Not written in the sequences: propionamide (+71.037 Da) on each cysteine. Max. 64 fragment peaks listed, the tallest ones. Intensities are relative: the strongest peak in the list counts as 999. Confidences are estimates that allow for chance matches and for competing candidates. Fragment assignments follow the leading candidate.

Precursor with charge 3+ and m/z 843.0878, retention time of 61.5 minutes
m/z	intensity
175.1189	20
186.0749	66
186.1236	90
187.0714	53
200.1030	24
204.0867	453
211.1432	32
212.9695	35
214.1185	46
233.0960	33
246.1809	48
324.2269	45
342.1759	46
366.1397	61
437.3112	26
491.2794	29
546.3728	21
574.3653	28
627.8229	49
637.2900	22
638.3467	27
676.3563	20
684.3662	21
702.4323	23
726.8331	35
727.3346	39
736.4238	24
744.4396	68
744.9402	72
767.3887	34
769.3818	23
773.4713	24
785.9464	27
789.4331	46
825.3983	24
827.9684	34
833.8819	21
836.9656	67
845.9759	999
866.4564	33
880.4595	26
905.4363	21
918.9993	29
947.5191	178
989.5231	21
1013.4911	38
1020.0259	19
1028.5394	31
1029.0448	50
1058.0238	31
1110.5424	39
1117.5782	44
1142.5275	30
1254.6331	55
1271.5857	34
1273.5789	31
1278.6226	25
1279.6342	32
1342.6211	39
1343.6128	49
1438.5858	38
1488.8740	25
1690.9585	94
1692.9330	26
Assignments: {"y1": 175.12, "b2": 211.14, "b3": 324.23, "b4": 437.31, "b5": 574.37, "b6": 702.43, "b7": 773.47, "a5": 546.37, "HexNAc-H2O": 186.07, "HexNAc": 204.09, "HexHexNAc": 366.14, "Y0^2": 744.44, "Y1^2": 845.98, "Y1+Fuc^2": 919.00, "Y2^2": 947.52, "Y3^2": 1028.54, "Y1": 1690.96, "int. QA": 200.10, "Y0^2 isotope": 744.94, "Y3^2 isotope": 1029.04}
Ranking:
#1 IPLIHQALELAN(HexNAc2Hex3Fuc1)R at M+1 [highly likely, 90%]
Chemical formula: C107H180N22O47; Calculated mass: 2525.2371 Da; Explained intensity: 60%; Source protein: Lysosomal acid glucosylceramidase (GBA1, Q2KHZ8); Measured neutral mass: 2526.242 Da (M+1 peak); Order taken from the database: I1-P2, L8-N12

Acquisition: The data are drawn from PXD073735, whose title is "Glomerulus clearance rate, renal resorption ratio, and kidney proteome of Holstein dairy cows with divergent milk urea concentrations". This sample is of Bos taurus origin. Recorded for this sample: strain: German Holstein; material: kidney cortex and medulla; medium: total mixed ration, 15% crude protein. Digestion of the proteins employed trypsin. Acquisition instrument: Q Exactive HF.